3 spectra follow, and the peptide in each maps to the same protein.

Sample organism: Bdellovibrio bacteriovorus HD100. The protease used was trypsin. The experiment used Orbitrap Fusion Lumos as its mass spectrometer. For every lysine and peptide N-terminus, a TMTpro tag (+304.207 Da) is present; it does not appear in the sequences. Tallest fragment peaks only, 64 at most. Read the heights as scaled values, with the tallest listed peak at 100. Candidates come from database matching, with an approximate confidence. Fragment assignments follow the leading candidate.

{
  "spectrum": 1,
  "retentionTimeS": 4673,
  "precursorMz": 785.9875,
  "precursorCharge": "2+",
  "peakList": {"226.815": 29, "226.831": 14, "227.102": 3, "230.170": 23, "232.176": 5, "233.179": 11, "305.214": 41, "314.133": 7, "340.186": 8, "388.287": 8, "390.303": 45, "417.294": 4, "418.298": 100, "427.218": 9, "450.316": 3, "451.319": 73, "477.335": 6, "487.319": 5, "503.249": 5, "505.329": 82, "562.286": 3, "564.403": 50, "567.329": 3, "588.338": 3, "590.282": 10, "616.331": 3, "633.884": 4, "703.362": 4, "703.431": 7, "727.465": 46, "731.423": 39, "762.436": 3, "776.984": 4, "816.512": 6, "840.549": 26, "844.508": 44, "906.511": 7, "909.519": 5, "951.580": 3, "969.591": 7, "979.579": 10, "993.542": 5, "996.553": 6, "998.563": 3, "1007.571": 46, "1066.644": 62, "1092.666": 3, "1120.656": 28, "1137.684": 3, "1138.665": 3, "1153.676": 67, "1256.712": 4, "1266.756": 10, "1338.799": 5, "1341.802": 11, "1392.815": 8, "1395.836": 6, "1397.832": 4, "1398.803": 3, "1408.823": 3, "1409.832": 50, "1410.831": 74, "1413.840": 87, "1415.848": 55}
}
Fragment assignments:
mz,ion
418.30,b1
505.33,b2
451.32,y1
1153.68,y7
1066.64,y6
564.40,y2
727.47,y3
1007.57,b6
390.30,a1
844.51,b5
305.21,tag ion
731.42,b4
1120.66,b7
840.55,y4
979.58,a6
427.22,int. SPEL
340.19,int. PEL
703.43,a4
969.59,y5
314.13,int. SPE
477.34,a2
816.51,a5
487.32,b2-H2O
503.25,int. PELY
776.98,prec-H2O(2+)
616.33,int. PELYL
1092.67,a7
951.58,y5-H2O
227.10,int. PE
Assignment: ISPELYLK (prob. 0.99)

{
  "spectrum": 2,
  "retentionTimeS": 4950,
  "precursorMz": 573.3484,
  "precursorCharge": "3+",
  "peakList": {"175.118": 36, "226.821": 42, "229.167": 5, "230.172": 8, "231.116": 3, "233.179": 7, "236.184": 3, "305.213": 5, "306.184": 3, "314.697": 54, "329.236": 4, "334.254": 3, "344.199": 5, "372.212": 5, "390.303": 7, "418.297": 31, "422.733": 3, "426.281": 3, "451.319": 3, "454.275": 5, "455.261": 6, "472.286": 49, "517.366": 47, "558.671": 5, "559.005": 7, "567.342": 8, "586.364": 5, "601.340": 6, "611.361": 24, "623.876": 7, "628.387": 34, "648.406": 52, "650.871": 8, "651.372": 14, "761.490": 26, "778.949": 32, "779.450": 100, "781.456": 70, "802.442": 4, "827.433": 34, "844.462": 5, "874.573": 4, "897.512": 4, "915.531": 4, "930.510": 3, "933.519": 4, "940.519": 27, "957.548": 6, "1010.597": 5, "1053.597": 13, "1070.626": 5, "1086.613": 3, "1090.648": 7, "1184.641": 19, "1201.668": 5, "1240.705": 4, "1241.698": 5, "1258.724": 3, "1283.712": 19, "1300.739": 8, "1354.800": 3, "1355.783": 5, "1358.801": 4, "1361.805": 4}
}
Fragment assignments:
mz,ion
314.70,y5(2+)
648.41,b3
472.29,y4
517.37,b2
175.12,y1
827.43,y7-NH3
628.39,y5
418.30,b1
940.52,y8-NH3
761.49,b4
611.36,y5-NH3
1184.64,y10-NH3
1283.71,y11-NH3
1053.60,y9-NH3
650.87,y11(2+)
1300.74,y11
567.34,prec-H2O(3+)
1090.65,b7
390.30,a1
623.88,b8(2+)
957.55,y8
601.34,y10(2+)
455.26,y4-NH3
1201.67,y10
844.46,y7
454.28,y4-H2O
1070.63,y9
305.21,tag ion
344.20,int. VML
372.21,y6(2+)
874.57,b5
422.73,y7(2+)
306.18,y5-NH3(2+)
231.12,int. VM
Assignment: IVMLLTDRPSIR (prob. 0.99)

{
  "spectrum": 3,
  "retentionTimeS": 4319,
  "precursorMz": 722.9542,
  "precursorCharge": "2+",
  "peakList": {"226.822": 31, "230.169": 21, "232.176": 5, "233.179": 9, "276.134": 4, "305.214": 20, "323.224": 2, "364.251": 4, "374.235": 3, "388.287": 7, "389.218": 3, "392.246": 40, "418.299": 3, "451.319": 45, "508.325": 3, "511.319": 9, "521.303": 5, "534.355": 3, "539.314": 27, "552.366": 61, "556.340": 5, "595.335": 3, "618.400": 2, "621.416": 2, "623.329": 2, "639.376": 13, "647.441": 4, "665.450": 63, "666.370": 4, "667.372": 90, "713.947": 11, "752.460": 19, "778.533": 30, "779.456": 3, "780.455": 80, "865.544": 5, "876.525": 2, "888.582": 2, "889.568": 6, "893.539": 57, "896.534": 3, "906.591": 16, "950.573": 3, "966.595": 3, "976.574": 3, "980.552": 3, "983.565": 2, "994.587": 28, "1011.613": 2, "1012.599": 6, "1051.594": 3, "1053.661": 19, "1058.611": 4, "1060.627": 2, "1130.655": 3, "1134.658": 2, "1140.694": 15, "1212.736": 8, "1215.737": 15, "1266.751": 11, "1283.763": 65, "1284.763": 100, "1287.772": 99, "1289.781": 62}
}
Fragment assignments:
mz,ion
667.37,b3
780.46,b4
665.45,y3
552.37,y2
893.54,b5
451.32,y1
392.25,b1
778.53,y4
994.59,b6
539.31,b2
305.21,tag ion
1053.66,y6
752.46,a4
906.59,y5
639.38,a3
713.95,prec-H2O(2+)
511.32,a2
889.57,y5-NH3
865.54,a5
521.30,b2-H2O
647.44,y3-H2O
364.25,a1
276.13,int. FQ
534.36,y2-H2O
976.57,b6-H2O
389.22,int. FQI
966.60,a6
888.58,y5-H2O
Assignment: SFQILTK (prob. 0.99)

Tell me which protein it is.
Lysine--tRNA ligase (lysS, Q6MKP9).

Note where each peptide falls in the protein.
SFQILTK (144-150), ISPELYLK (240-247), IVMLLTDRPSIR (481-492).

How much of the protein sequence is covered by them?
They cover 27 of 504 residues (5%).